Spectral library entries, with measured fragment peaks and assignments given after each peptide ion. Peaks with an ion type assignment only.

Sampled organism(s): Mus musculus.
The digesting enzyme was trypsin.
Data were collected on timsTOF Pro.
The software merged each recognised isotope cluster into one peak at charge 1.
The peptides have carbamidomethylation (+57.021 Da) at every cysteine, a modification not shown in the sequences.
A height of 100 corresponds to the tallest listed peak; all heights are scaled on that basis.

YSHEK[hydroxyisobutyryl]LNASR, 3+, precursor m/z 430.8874
Masse 1127.581, Int. 39 [y9]
Masse 1109.572, Int. 22 [y9-H2O]
Masse 958.460, Int. 10 [b7]
Masse 903.482, Int. 3 [y7]
Masse 844.429, Int. 14 [b6]
Masse 826.403, Int. 4 [b6-H2O]
Masse 757.413, Int. 5 [y6-NH3]
Masse 731.336, Int. 90 [b5]
Masse 714.322, Int. 16 [b5-NH3]
Masse 713.328, Int. 20 [b5-H2O]
Masse 703.345, Int. 15 [a5]
Masse 560.318, Int. 20 [y5]
Masse 543.292, Int. 9 [y5-NH3]
Masse 517.203, Int. 11 [b4]
Masse 515.256, Int. 9 [b8(2+)]
Masse 447.231, Int. 100 [y4]
Masse 413.713, Int. 8 [b6-H2O(2+)]
Masse 370.152, Int. 10 [b3-H2O]
Masse 366.179, Int. 6 [b5(2+)]
Masse 333.188, Int. 12 [y3]
Masse 280.658, Int. 4 [y5(2+)]
Confidence in the match: highly likely, 90%